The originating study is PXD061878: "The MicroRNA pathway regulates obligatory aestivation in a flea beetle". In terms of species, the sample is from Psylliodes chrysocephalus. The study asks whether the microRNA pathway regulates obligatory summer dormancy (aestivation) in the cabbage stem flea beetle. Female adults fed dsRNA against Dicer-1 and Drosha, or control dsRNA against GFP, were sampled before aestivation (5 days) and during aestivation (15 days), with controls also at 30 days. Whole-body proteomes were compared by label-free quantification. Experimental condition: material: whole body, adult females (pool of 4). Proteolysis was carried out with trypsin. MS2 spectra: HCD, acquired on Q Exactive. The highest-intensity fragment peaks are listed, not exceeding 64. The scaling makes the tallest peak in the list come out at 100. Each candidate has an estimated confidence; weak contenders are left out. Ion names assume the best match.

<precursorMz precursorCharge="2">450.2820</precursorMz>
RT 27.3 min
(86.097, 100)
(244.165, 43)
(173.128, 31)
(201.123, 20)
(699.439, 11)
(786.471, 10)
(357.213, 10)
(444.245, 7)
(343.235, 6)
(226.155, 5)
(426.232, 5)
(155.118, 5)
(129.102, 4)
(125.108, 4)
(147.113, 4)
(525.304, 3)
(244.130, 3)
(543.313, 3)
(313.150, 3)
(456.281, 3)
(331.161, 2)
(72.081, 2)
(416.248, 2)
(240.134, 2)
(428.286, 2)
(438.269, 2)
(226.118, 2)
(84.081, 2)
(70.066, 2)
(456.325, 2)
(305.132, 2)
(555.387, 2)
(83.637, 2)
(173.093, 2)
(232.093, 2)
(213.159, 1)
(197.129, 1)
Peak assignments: y1 +K at 147.11 | y2 +P at 244.17 | y3 +V at 343.24 | y5 +VL at 555.39 | y7 +GS at 699.44 | y8 +S at 786.47 | b2 +LS at 201.12 | b5 +GSV at 444.25 | y1-18 at 129.10 | y2-18 at 226.16 | b3-18 at 240.13 | b5-18 at 426.23 | a2 at 173.13 | a5 at 416.25 | int. VP at 197.13 | int. VL at 213.16 | int. GSV-18 at 226.12 | int. SGS at 232.09 | int. GSV at 244.13 | int. SGSV at 331.16 | int. GSVL at 357.21 | immonium P at 70.07 | immonium V at 72.08 | immonium K-17 at 84.08 | immonium L/I at 86.10
Candidate: LSGSVLVPK
Reliability: 99%
Molecular formula: C41H74N10O12
Theoretical neutral mass: 898.5488 Da
Error: +0.8 ppm
Bonds covered: 7 of 8
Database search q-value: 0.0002
Protein: Apolipophorin (PSYICH_LOCUS3168, A0A9P0CET2)
Protein's organism: Psylliodes chrysocephalus